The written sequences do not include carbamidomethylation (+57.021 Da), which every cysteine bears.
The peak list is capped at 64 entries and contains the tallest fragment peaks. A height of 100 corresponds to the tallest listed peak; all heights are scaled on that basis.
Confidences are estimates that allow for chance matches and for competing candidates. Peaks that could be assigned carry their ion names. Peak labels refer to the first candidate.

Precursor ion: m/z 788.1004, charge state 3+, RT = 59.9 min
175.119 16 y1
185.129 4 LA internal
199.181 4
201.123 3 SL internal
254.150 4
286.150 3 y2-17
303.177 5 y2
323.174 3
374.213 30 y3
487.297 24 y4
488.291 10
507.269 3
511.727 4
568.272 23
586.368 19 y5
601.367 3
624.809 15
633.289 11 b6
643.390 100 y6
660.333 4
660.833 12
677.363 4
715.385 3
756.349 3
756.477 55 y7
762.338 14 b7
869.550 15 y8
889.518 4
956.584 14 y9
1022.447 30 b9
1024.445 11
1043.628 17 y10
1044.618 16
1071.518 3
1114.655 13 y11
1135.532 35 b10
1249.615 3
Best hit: LTDM[Oxidation]GVEPYLLASSLLGVLAQR
How sure: 99%
Chemical formula: C105H176N26O33S
Calculated monoisotopic mass: 2361.2614 Da
Precursor mass error: +7.6 ppm
Explained intensity: 75%
Bond coverage: 15 of 21
Stretches of unproven order: L1-V6, P8-Y9

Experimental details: The sample was sourced from Burkholderia sp. H5.7(2011). The sample: strain: SRS-46; genome: SAMN08567954; material: cells; treatment: untreated (no uranium); dose: 0 µM uranium; time: 1 day; medium: 4 M medium with 0.04% yeast extract. Protease for the digest: trypsin. Instrument for these spectra: Q Exactive.